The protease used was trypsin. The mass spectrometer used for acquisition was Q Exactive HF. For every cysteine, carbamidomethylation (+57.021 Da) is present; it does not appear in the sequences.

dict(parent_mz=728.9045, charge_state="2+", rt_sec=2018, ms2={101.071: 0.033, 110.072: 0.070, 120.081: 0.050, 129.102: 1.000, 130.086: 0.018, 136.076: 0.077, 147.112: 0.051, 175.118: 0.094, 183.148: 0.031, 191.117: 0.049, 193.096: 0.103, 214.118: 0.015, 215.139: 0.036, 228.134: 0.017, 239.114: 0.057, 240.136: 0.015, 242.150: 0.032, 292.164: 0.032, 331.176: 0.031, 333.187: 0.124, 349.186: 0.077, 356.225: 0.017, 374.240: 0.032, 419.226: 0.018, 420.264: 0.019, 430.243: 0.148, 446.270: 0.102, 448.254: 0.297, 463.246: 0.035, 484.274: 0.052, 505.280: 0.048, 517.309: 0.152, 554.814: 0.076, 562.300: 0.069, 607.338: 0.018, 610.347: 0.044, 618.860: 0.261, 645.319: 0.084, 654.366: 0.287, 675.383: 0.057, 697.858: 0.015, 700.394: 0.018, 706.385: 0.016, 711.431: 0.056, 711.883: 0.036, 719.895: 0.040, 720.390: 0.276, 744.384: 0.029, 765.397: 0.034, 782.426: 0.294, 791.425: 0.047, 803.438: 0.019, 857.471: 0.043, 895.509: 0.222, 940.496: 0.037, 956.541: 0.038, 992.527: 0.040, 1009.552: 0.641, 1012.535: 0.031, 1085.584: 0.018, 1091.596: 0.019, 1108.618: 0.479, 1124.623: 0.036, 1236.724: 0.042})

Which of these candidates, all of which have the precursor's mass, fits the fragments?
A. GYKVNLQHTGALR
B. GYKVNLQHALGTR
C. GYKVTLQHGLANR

Answer: B

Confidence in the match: 0.99
Assigned peaks:
101.071 immonium Q
110.072 immonium H
136.076 immonium Y
175.118 y1+
193.096 a2+
214.118 internal VN
228.134 internal NL
242.150 internal LQ
292.164 internal YK
331.176 b3-H2O+
333.187 y3+
349.186 b3+
430.243 b4-H2O+
446.270 y4+
448.254 b4+
505.280 y9++
517.309 y5+
554.814 y10++
562.300 b5+
610.347 y11-NH3++
618.860 y11++
654.366 y6+
675.383 b6+
700.394 y12++
719.895 parent-H2O++
720.390 parent-NH3++
765.397 y7-NH3+
782.426 y7+
803.438 b7+
895.509 y8+
940.496 b8+
992.527 y9-NH3+
1009.552 y9+
1091.596 y10-NH3+
1108.618 y10+
1124.623 b10+
1236.724 y11+